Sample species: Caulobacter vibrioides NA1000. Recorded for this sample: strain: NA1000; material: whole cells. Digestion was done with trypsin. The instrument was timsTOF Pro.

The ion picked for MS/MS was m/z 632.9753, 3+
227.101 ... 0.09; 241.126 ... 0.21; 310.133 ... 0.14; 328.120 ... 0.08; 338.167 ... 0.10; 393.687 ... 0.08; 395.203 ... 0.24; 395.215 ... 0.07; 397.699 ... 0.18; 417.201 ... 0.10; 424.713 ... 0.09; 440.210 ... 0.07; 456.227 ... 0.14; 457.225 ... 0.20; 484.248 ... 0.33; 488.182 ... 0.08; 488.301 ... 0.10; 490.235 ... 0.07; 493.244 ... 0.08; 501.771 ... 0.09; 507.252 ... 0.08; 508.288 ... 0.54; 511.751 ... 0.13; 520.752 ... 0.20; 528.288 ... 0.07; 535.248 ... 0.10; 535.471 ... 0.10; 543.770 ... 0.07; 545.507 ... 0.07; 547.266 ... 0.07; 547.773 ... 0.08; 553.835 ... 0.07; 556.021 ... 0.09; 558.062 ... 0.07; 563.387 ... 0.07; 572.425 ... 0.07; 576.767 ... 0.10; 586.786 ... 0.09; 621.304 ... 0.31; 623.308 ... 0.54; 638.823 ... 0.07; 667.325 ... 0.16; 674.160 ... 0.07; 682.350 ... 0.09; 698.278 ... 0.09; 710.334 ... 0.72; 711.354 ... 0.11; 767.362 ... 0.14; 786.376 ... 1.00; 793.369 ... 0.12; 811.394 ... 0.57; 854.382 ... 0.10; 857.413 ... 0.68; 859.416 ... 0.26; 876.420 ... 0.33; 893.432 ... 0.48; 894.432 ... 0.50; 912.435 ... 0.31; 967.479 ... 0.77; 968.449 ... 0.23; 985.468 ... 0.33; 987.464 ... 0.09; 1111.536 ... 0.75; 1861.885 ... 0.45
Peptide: TRPEPETTQAYDLGYR - almost certain, 99%
Modified residues: none | Molecular formula: C82H125N23O29 | Theoretical neutral mass: 1895.9014 Da | Error: +1.4 ppm | Share of listed intensity explained: 63% | Bonds covered: 9 of 15 | Protein match: TonB-dependent receptor (CCNA_00210, A0A0H3C4Q2) | Species: Caulobacter vibrioides | Cleavage: one end was not made by the enzyme | Order taken from the database: T1-E4, P5-E6, G14-R16
Labelled peaks: 227.101 [int PE]; 241.126 [b_2-NH3]; 393.687 [y_6++]; 395.203 [y_3]; 484.248 [b_4]; 493.244 [y_8++]; 508.288 [y_4]; 511.751 [b_9-H2O++]; 520.752 [b_9++]; 535.248 [y_9-NH3++]; 543.770 [y_9++]; 547.266 [b_10-H2O++]; 623.308 [y_5]; 682.350 [a_6]; 710.334 [b_6]; 786.376 [y_6]; 793.369 [b_7-H2O]; 811.394 [b_7]; 857.413 [y_7]; 894.432 [b_8-H2O]; 912.435 [b_8]; 967.479 [y_8-H2O]; 968.449 [y_8-NH3]; 985.468 [y_8]; 1111.536 [b_10]